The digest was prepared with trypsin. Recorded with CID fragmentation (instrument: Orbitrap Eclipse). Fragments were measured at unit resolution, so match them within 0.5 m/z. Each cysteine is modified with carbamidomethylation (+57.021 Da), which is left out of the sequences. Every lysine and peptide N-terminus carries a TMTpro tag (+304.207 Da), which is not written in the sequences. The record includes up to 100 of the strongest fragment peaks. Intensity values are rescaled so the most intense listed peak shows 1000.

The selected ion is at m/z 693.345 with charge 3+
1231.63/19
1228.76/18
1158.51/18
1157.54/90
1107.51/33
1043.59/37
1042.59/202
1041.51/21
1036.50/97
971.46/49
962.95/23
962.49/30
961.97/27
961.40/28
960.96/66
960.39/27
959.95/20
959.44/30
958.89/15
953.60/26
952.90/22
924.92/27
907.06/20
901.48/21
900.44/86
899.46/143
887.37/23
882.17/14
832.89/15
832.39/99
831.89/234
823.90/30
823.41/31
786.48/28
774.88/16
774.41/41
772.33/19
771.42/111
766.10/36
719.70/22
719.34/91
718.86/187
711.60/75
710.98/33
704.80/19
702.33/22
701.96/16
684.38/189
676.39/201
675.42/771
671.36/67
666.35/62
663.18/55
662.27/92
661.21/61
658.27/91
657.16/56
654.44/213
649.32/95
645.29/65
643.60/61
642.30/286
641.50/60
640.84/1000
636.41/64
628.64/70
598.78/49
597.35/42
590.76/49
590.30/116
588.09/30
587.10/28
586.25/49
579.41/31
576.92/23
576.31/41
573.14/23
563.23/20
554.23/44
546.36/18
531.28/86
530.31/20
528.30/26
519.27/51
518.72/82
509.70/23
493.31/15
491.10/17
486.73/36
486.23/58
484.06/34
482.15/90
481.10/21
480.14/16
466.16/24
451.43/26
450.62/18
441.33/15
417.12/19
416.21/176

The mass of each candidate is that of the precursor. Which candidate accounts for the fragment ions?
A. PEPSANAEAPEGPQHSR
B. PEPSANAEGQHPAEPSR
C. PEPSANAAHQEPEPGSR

Option C, PEPSANAAHQEPEPGSR.

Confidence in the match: very high, 99%
Annotation:
y4 416.21
y4 isotope 417.12
y9++ 518.72
b2 531.28
y6 642.30
b10++ 654.44
b11++ 718.86
y7 771.42
y7 isotope 772.33
y15++ 774.41
b5 786.48
b13++ 831.89
y8 899.46
b7 971.46
y9 1036.50
b8 1042.59
b8 isotope 1043.59
y10 1107.51